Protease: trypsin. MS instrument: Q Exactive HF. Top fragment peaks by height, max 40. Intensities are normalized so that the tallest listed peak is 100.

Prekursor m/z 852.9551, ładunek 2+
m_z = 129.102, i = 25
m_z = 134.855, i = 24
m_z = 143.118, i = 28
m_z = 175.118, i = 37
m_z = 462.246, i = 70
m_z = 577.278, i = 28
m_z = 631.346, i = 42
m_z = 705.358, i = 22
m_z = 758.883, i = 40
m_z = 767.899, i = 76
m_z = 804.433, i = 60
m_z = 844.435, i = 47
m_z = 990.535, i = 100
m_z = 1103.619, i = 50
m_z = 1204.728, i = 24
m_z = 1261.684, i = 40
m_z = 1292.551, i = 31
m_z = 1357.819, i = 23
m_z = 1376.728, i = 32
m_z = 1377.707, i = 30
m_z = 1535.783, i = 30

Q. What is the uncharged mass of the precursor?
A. 1703.896 Da, from (m/z − 1.00728) × 2.

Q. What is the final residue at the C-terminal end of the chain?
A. Arginine [R].

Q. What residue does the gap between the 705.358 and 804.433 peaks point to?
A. Gap of 99.075 observed, consistent with residue mass 99.068 for valine (V).

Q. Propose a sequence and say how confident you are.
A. AVGTDGTLSVVKDVGMR
Estimated probability: 99%

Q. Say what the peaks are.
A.
175.118 y1 +R
462.246 y4 +VGM
577.278 y5 +D
705.358 y6 +K
804.433 y7 +V
990.535 y9 +SV
1103.619 y10 +L
1261.684 y12 +GT
631.346 y12(2+)
1376.728 y13 +D
767.899 y15(2+) +GT
758.883 y15-H2O(2+)
143.118 a2
844.435 p-NH3(2+)

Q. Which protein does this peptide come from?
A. 33 kDa chaperonin (hslO, A0ABM5M3H8), residues 109 to 125.

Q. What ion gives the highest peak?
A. m/z 990.535 corresponds to y9, i.e. the last 9 residues (SVVKDVGMR), charge 1+.